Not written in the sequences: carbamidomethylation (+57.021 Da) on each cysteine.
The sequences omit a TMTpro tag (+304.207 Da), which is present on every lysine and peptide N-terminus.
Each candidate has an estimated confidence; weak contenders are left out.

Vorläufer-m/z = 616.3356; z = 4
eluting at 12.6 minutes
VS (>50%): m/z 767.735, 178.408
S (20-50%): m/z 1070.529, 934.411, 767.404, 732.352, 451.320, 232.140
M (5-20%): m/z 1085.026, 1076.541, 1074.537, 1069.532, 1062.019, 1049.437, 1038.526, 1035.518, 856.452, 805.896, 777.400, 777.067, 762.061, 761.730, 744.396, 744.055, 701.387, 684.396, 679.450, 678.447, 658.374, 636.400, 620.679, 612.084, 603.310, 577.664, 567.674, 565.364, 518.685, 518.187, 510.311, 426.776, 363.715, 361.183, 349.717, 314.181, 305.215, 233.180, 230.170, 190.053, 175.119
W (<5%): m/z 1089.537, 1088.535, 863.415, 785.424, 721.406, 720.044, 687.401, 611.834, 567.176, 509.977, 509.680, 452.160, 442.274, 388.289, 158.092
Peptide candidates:
  KDKEDSDELEEGR (confidence 99%)
Modified residues: only the fixed ones
Molecular formula: C85[13C]21H175N21[15N]6O38
Error: +0.6 ppm
Explained intensity: 31%
Bonds covered: 10 of 12
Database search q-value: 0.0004
Protein match: REST corepressor 2 (RCOR2, Q8IZ40)
Species: Homo sapiens
Neutral mass: 2461.313 Da
Order not fixed by the main ion series: K3-E4, S6-D7
Fragment matches:
- 175.119: y1
- 232.140: y2
- 361.183: y3
- 603.310: y5
- 732.352: y6
- 934.411: y8
- 1049.437: y9
- 805.896: y11++
- 863.415: y12++
- 426.776: b2++
- 510.311: b5+++
- 577.664: b7+++
- 620.679: b8+++
- 658.374: b9+++
- 701.387: b10+++
- 744.396: b11+++
- 158.092: y1-NH3
- 611.834: precursor-H2O++++
- 612.084: precursor-NH3++++
- 305.215: tag ion

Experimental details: Sample species: Homo sapiens. The proteins had been digested by trypsin. Measured on Orbitrap Fusion Lumos (HCD).